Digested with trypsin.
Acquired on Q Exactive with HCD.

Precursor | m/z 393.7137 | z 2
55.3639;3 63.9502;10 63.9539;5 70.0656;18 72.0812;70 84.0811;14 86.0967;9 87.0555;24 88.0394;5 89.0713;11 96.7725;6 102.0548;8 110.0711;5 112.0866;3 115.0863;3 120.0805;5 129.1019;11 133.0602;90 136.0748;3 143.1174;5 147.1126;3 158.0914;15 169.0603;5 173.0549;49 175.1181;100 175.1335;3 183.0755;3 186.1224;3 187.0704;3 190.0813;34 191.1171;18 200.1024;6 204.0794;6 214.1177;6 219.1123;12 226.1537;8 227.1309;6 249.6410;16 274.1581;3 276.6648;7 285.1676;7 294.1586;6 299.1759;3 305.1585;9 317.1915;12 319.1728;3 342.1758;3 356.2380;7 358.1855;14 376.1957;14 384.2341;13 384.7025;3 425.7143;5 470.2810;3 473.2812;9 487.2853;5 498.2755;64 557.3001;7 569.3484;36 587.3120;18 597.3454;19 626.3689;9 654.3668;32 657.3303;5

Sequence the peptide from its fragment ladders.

Precursor m/z = 393.7137, charge = 2+, neutral mass = 785.413 Da.

Start at 1.007 (a proton) and follow the b series from the N-terminus:
b2 285.1676: +284.1603 = a gap that could be Q + R
b3 384.2341: +99.0665 = V
b4 498.2755: +114.0414 = N
b5 597.3454: +99.0699 = V
b6 654.3668: +57.0214 = G
Beyond the last b ion, up to the whole peptide (MH+, less water): 114.04 = N

These steps get as far as [284.1603]VNVGN, leaving the gaps open.

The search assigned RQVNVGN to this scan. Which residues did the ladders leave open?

RQ weighs 284.160, for the gap of 284.1603.
Whole peptide: calculated 785.414 Da, measured 785.413.

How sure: highly likely
Identified fragments: y1 (133.06), y2 (190.08), b2 (285.17), b3 (384.23), b4 (498.28), b4++ (249.64), b5 (597.35), b5++ (299.18), b6 (654.37), y2-NH3 (173.05), b6-NH3++ (319.17), a3 (356.24), a4 (470.28), a5 (569.35), a6 (626.37), int. VN-CO (186.12), int. VN (214.12), int. QVN (342.18), immonium V (72.08), immonium N (87.06), immonium R-NH3 (112.09)